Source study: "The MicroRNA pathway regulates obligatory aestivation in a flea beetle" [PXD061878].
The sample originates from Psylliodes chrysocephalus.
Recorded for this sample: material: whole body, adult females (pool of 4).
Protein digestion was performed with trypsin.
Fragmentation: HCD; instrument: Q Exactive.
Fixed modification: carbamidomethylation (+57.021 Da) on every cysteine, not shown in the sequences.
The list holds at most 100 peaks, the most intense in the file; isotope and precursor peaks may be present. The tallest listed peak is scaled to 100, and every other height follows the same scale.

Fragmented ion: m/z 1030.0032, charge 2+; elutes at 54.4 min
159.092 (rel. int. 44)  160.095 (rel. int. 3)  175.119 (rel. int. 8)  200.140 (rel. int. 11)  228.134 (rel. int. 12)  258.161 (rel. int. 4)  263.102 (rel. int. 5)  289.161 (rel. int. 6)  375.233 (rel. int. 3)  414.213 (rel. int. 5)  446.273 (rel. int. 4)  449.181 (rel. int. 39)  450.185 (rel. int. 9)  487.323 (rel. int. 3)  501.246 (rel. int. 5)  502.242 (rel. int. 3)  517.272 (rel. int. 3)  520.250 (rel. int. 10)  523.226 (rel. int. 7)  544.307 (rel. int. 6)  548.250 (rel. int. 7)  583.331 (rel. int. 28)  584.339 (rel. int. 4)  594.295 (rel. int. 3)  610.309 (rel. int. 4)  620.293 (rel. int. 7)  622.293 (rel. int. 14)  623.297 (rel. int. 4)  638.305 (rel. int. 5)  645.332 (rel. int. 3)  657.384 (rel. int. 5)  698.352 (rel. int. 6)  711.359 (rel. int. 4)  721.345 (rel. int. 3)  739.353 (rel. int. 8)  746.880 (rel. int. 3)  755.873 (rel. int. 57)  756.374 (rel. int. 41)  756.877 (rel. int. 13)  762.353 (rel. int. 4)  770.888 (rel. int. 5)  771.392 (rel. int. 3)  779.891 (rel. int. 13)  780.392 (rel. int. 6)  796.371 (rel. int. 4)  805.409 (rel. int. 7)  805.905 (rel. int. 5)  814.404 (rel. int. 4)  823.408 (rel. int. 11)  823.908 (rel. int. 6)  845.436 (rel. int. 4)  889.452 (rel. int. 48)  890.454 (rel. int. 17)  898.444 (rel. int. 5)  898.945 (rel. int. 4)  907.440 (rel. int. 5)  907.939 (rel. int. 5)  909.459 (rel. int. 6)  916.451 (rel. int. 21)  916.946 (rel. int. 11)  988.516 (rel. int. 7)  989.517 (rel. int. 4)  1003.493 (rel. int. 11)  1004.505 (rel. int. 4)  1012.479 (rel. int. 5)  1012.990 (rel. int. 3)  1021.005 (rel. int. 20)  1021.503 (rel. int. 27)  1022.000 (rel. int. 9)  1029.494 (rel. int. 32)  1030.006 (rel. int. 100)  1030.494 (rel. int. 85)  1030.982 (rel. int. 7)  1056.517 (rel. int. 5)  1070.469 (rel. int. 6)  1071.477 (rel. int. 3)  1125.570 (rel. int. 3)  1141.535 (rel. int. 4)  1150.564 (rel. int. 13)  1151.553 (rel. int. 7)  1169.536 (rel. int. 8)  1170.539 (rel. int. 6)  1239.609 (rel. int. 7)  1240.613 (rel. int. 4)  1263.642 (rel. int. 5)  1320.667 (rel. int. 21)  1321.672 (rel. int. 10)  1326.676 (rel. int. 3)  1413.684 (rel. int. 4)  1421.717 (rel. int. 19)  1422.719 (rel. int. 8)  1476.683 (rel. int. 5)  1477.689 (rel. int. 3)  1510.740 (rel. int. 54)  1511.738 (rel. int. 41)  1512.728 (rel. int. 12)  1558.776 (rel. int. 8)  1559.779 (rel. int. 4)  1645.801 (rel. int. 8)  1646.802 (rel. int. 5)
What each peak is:
- 1030.006: prec++
- 159.092: imm W
- 583.331: y5+
- 1021.503: prec-H2O++ iso1
- 1320.667: y12+
- 916.451: y8+
- 1021.005: prec-H2O++
- 1421.717: y13+
- 1150.564: y10+
- 779.891: y14++
- 228.134: b2+
- 1003.493: y9+
- 823.408: y15++
- 200.140: a2+
- 520.250: b9-NH3++
- 1321.672: y12+ iso1
- 1022.000: prec-H2O++ iso2
- 739.353: b6+
- 1558.776: y14+
- 1645.801: y15+
- 175.119: y1+
- 1422.719: y13+ iso1
- 620.293: b5-H2O+
- 780.392: y14++ iso1
- 823.908: y15++ iso1
- 909.459: b8+
- 698.352: y6+
- 907.939: y16-H2O++ iso1
- 907.440: y16-H2O++
- 414.213: b3+
- 1263.642: y11+
- 1476.683: b13+
- 1646.802: y15+ iso1
- 501.246: b4+
- 898.444: y8-H2O+
- 638.305: b5+
- 1056.517: b9+
- 263.102: FD internal
- 770.888: y14-H2O++
- 584.339: y5+ iso1
- 1559.779: y14+ iso1
- 610.309: a5+
- 814.404: y15-H2O++
- 446.273: y4+
- 796.371: b7+
- 711.359: y13++
- 1004.505: y9+ iso1
- 845.436: y7+
- 1477.689: b13+ iso1
- 721.345: b6-H2O+
- 160.095: imm W iso1
- 375.233: y3+
- 771.392: y14-H2O++ iso1
Best hit: NIWSHTGLFSAFDHASIR
Match probability: 90%
Chemical formula: C94H135N27O26 | Calculated mass: 2058.0072 Da | Precursor error: -7.4 ppm | Intensity explained: 47% | Cleavages seen: 15 of 17 | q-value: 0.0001 | Organism: Psylliodes chrysocephalus | Neutral mass: 2057.992 Da